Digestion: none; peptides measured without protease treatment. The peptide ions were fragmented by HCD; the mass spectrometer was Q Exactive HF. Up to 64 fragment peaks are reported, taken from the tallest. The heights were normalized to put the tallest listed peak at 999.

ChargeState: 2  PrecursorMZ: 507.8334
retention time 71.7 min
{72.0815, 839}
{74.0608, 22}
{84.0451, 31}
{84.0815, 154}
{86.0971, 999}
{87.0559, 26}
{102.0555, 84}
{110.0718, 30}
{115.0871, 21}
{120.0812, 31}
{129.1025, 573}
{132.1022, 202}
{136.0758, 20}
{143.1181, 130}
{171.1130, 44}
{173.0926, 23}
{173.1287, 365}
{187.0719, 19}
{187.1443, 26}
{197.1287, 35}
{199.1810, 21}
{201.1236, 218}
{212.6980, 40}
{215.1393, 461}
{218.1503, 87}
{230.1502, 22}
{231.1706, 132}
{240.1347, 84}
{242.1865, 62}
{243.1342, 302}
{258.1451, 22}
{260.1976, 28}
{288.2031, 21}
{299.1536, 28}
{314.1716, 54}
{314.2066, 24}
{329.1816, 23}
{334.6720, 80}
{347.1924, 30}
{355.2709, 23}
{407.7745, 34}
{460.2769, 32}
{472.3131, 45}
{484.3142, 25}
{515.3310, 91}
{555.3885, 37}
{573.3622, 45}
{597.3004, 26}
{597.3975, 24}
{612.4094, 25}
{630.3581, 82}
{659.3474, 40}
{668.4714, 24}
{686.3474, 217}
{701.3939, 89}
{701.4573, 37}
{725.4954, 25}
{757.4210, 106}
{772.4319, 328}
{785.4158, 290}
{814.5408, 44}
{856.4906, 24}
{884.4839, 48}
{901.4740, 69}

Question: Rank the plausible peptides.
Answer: SLLKIIEKA (prob. 99%)

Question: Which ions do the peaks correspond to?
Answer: y2 (218.1503) | y3 (347.1924) | y4 (460.2769) | y5 (573.3622) | y6 (701.4573) | y7 (814.5408) | y7^2+ (407.7745) | b2 (201.1236) | b3 (314.2066) | b5 (555.3885) | b6 (668.4714) | y3-18 (329.1816) | a2 (173.1287) | internal LLK (355.2709) | internal KIIE (484.3142) | immonium E-18 (84.0451) | immonium K-17 (84.0815) | immonium L/I (86.0971) | immonium E (102.0555)